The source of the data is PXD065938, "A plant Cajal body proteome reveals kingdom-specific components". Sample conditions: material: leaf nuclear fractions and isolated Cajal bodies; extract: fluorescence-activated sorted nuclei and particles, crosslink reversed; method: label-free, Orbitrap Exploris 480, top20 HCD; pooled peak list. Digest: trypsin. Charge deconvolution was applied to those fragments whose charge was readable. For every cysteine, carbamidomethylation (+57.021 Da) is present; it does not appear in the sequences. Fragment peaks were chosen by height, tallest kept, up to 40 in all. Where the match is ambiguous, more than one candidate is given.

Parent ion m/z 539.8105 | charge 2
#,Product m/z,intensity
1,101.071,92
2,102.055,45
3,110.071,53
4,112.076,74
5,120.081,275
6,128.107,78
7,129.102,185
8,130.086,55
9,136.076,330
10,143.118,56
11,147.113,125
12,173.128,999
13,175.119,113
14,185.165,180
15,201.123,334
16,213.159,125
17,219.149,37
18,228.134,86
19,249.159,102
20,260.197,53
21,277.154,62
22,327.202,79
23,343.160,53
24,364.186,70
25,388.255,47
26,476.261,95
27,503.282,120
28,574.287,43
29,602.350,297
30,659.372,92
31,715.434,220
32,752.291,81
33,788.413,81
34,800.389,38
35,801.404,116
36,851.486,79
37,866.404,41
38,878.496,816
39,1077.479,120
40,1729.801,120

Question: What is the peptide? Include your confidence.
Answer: {"TVYLVDQLK": "very high"}

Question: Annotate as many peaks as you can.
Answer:
| m/z | ion |
|---|---|
| 147.113 | y1 |
| 260.197 | y2 |
| 388.255 | y3 |
| 503.282 | y4 |
| 602.350 | y5 |
| 715.434 | y6 |
| 878.496 | y7 |
| 201.123 | b2 |
| 364.186 | b3 |
| 129.102 | y1-18 |
| 130.086 | y1-17 |
| 173.128 | a2 |
| 185.165 | LV-28 internal |
| 213.159 | LV internal |
| 249.159 | YL-28 internal |
| 277.154 | YL internal |
| 343.160 | VDQ internal |
| 101.071 | imm(Q) |
| 136.076 | imm(Y) |

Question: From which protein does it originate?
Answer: Pollen-specific protein SF3-like (LOC104234389, A0A1U7XH26, Nicotiana sylvestris), residues 17 to 25; it is shared, with other genes numbering 2.

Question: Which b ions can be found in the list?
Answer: b2 and b3.

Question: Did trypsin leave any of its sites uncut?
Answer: None present.

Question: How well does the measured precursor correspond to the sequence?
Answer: From the calculated m/z, 539.8108, an error of -0.5 ppm follows.